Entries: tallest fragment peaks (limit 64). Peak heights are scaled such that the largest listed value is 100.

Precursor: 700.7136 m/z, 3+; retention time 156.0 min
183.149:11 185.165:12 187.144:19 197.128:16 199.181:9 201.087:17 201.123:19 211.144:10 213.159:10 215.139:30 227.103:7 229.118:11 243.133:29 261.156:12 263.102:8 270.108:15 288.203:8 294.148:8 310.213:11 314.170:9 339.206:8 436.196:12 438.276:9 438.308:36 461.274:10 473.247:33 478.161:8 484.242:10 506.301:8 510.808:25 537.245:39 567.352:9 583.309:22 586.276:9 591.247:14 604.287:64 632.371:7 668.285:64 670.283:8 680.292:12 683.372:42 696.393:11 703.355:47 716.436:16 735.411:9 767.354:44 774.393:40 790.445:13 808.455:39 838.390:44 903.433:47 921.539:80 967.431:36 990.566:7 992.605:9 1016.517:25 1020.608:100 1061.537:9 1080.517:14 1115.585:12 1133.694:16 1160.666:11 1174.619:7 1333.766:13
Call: KPVLPGDTLVIEAVMTNM[Oxidation]R
Posterior probability: 99%
Modifications: oxidation on M18
Elemental formula: C91H158N24O28S2
Calculated mass: 2099.1119 Da
Precursor error: +3.4 ppm
Bonds covered: 10 of 18
From protein: Bifunctional enzyme LpxC/FabZ (lpxC/fabZ, Q8KBX0)
Location: 418-436
Organism: Chlorobaculum tepidum
Order not shown by the fragments: K1-L4, P5-T8, N17-R19
Ions assigned:
| m/z | ion |
|---|---|
| 185.165 | internal VL-CO |
| 187.144 | internal TL-CO |
| 197.128 | internal PV |
| 201.087 | internal EA |
| 211.144 | b4-NH3^2+ |
| 213.159 | internal VL |
| 215.139 | internal TL |
| 243.133 | internal IE |
| 270.108 | internal PGD |
| 310.213 | internal PVL |
| 314.170 | internal IEA |
| 436.196 | y3 |
| 438.308 | b4 |
| 461.274 | b9^2+ |
| 473.247 | y4-CH4SO |
| 484.242 | internal PGDTL |
| 510.808 | b10^2+ |
| 537.245 | y4 |
| 567.352 | b11^2+ |
| 583.309 | internal PGDTLV |
| 604.287 | y5-CH4SO |
| 668.285 | y5 |
| 703.355 | y6-CH4SO |
| 767.354 | y6 |
| 774.393 | y7-CH4SO |
| 790.445 | b8-H2O |
| 808.455 | b8 |
| 838.390 | y7 |
| 903.433 | y8-CH4SO |
| 921.539 | b9 |
| 967.431 | y8 |
| 1016.517 | y9-CH4SO |
| 1020.608 | b10 |
| 1080.517 | y9 |
| 1115.585 | y10-CH4SO |
| 1133.694 | b11 |
| 1333.766 | b13 |

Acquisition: Sample species: Chlorobaculum tepidum TLS. Proteins were proteolysed with trypsin. The data were collected using HCD fragmentation.